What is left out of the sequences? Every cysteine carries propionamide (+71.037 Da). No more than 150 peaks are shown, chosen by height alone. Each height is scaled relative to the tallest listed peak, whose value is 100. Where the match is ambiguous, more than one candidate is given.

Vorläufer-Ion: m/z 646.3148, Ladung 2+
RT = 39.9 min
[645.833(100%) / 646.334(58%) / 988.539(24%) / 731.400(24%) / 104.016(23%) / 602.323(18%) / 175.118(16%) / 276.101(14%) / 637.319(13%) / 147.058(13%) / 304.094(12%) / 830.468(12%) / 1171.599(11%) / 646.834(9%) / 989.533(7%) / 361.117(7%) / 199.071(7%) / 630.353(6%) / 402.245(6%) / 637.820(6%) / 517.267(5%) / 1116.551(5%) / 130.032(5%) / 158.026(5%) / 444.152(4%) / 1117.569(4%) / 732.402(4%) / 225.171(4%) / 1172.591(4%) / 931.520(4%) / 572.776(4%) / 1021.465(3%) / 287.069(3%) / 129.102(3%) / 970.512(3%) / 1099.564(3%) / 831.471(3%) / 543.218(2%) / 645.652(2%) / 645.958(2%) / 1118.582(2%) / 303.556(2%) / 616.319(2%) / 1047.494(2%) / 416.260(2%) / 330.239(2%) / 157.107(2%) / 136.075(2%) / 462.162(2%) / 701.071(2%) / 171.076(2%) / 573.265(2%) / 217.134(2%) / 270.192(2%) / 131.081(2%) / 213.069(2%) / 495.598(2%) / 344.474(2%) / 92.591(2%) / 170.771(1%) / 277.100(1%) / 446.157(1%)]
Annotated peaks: 175.118 is y1 +R; 402.245 is y3 +QV; 517.267 is y4 +D; 630.353 is y5 +L; 731.400 is y6 +T; 830.468 is y7 +V; 931.520 is y8 +T; 988.539 is y9 +G; 1117.569 is y10 +E; 304.094 is b2 +CE; 361.117 is b3 +G; 462.162 is b4 +T; 157.107 is y1-H2O; 970.512 is y9-H2O; 1099.564 is y10-H2O; 444.152 is b4-H2O; 543.218 is b5-H2O; 147.058 is a1; 276.101 is a2; 637.319 is p-H2O++; 637.820 is p-H2O++ isotope; 732.402 is y6 isotope; 831.471 is y7 isotope
Possible sequences:
  CEGTVTLDQVR 90%
Theoretical neutral mass: 1290.6238 Da | Mass error: -6.8 ppm | Explained intensity: 38% | Measured neutral mass: 1290.615 Da

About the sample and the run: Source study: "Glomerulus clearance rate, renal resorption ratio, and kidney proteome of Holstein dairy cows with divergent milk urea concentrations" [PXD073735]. Sample: Bos taurus. Experimental condition: strain: German Holstein; material: kidney cortex and medulla; medium: total mixed ration, 15% crude protein. Enzyme: trypsin. MS/MS acquired on Q Exactive HF.